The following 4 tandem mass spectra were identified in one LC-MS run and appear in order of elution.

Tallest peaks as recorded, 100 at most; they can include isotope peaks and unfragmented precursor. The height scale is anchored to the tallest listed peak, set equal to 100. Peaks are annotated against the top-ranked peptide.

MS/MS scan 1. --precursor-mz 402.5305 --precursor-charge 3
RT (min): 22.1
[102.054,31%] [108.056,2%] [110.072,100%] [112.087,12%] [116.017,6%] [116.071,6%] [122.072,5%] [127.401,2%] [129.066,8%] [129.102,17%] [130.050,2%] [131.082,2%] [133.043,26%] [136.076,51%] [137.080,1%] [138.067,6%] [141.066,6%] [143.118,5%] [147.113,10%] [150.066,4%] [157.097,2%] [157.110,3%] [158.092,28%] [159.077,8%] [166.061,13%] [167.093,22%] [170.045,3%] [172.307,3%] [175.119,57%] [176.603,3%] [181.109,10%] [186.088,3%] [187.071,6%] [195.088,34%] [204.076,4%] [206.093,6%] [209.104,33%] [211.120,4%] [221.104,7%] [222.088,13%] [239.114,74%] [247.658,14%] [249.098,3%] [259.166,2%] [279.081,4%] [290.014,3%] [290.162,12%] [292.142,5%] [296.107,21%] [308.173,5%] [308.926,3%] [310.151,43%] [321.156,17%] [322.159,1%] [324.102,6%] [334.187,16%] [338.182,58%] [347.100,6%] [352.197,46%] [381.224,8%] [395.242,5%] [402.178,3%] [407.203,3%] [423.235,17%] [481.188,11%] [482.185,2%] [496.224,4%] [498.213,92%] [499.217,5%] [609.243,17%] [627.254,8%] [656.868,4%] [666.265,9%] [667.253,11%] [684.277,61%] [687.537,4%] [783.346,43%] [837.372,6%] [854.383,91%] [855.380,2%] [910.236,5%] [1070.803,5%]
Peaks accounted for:
mz,ion
110.072,imm H
498.213,y3+
854.383,y7+
239.114,internal-TH
684.277,y5+
338.182,y2+
175.119,y1+
136.076,imm Y
352.197,b3+
783.346,y6+
310.151,internal-THA
209.104,internal-HA
102.054,imm E
158.092,y1-NH3+
133.043,imm C(cam)
296.107,internal-C[+57.0215]Y-CO
129.102,internal-VG-CO
423.235,b4+
609.243,y4-H2O+
321.156,y2-NH3+
334.187,b3-H2O+
112.087,imm R-NH3
481.188,y3-NH3+
667.253,y5-NH3+
181.109,internal-HA-CO
666.265,y5-H2O+
159.077,internal-GE-CO
627.254,y4+
221.104,internal-TH-H2O
347.100,internal-GEC[+57.0215]
324.102,internal-C[+57.0215]Y
187.071,internal-GE
395.242,a4+
292.142,internal-THA-H2O
308.173,internal-HAV
499.217,y3+ iso1
211.120,internal-TH-CO
496.224,y8++
176.603,b3++
157.110,y1-H2O+
157.097,internal-VG
855.380,y7+ iso1
322.159,y2-NH3+ iso1
137.080,imm Y iso1
Match: ITHAVGEC[+57.0215]YR - very high
Mods: carbamidomethylation on C8
Elemental formula: C51H80N16O16S
Neutral mass: 1204.570 Da
Order taken from the database: I1-T2

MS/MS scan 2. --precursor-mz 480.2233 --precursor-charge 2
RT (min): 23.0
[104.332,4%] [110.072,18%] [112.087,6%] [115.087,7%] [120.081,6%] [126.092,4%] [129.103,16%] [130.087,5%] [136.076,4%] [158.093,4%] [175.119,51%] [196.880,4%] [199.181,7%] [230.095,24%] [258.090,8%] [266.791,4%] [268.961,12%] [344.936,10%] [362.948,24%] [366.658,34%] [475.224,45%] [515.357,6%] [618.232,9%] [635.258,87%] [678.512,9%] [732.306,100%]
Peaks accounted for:
mz,ion
732.306,y6+
635.258,y5+
175.119,y1+
475.224,y4+
366.658,y6++
230.095,internal-PC[+57.0215]-CO
618.232,y5-NH3+
258.090,internal-PC[+57.0215]
112.087,imm R-NH3
158.093,y1-NH3+
Match: GGIPC[+57.0215]ANDR - very high
Mods: carbamidomethylation on C5
Elemental formula: C37H62N14O14S
Neutral mass: 958.432 Da
Order taken from the database: G1-I3, A6-D8

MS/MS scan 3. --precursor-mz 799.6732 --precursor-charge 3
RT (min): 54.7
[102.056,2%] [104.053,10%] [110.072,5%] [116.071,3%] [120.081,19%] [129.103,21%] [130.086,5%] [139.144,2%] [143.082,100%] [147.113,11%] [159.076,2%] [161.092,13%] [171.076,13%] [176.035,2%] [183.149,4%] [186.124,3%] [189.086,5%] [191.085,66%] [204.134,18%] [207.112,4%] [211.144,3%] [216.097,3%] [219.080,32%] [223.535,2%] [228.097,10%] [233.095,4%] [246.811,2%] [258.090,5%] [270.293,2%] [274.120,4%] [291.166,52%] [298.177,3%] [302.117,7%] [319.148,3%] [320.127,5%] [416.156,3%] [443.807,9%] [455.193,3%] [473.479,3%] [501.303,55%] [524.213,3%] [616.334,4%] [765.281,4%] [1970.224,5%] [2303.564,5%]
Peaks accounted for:
mz,ion
191.085,a2+
501.303,y5+
291.166,y3+
219.080,b2+
129.103,y1-H2O+
120.081,imm F
204.134,y2+
171.076,internal-TS-H2O
161.092,internal-TS-CO
147.113,y1+
104.053,imm M
302.117,b3-H2O+
320.127,b3+
130.086,y1-NH3+
189.086,internal-TS
110.072,imm H
233.095,internal-MT
183.149,internal-PI-CO
616.334,y6+
298.177,internal-PIS
216.097,internal-GTG
416.156,internal-DHY
186.124,y2-H2O+
211.144,internal-PI
102.056,imm E
159.076,internal-GT
Match: SMTSGTGSFEM[+15.9949]SFDHYDPISGK - high
Mods: oxidation on M11
Elemental formula: C102H149N25O38S2
Neutral mass: 2395.998 Da
Order taken from the database: S1-M2, S4-Y16, P18-I19

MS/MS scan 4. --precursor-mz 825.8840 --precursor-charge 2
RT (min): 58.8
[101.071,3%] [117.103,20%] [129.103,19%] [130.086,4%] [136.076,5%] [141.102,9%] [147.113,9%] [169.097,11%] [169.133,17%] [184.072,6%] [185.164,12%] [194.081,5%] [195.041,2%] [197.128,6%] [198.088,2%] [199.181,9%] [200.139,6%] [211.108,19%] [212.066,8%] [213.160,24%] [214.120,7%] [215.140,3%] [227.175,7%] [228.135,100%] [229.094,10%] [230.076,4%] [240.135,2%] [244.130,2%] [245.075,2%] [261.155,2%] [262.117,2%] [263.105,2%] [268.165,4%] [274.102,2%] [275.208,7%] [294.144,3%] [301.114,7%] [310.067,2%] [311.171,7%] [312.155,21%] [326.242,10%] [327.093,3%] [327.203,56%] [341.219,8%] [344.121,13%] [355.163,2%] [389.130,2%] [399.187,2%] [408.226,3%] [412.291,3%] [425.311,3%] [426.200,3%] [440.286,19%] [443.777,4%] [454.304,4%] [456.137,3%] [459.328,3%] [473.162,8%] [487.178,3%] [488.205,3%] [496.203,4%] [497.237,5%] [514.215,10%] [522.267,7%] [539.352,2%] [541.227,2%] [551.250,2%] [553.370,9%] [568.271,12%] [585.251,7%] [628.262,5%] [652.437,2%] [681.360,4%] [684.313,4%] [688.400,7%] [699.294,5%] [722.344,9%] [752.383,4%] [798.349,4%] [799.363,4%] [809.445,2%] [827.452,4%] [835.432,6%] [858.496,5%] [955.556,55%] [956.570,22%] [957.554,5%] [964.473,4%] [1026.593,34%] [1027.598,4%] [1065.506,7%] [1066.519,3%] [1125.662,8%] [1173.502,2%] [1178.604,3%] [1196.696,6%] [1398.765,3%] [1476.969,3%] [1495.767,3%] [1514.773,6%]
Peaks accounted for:
mz,ion
129.103,y1-H2O+
344.121,b3+
229.094,b2+
722.344,y6+
147.113,y1+
212.066,b2-NH3+
473.162,b4+
522.267,y4+
835.432,y7+
964.473,y8+
130.086,y1-NH3+
327.093,b3-NH3+
456.137,b4-NH3+
1178.604,y10+
408.226,y3+
261.155,y2+
244.130,y2-NH3+
Match: NNDEITELAENFNK - high
Mods: none
Elemental formula: C69H107N19O28
Neutral mass: 1649.753 Da
Order taken from the database: I5-T6, A9-E10

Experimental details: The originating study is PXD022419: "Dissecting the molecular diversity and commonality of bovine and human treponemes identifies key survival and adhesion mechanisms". The digest was prepared with trypsin. Mass spectrometer used: Q Exactive.